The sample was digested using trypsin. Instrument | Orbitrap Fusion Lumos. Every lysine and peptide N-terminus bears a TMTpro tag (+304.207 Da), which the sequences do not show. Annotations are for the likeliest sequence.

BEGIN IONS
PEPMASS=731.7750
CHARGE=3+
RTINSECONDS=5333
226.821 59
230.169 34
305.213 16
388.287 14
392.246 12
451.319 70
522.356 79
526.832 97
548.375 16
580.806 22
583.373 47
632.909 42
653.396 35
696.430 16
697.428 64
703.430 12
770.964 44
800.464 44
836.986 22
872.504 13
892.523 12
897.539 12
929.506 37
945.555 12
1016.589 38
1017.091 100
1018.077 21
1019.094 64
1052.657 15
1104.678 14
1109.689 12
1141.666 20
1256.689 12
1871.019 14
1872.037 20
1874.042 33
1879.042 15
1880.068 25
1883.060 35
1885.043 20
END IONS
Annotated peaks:
| m/z | ion |
|---|---|
| 526.832 | b4 2+ |
| 522.356 | y2 |
| 451.319 | y1 |
| 697.428 | b7 2+ |
| 583.373 | b5 2+ |
| 800.464 | y4 |
| 770.964 | b8 2+ |
| 632.909 | b6 2+ |
| 929.506 | y5 |
| 653.396 | y3 |
| 1141.666 | y7 |
| 305.213 | intact tag |
| 1052.657 | b4 |
| 392.246 | b1 |
| 1256.689 | y8 |
Potential peptides:
* SLKDLVEFMAK - firm
Theoretical neutral mass: 2192.3060 Da | Mass error: -1.3 ppm | Neutral mass: 2192.303 Da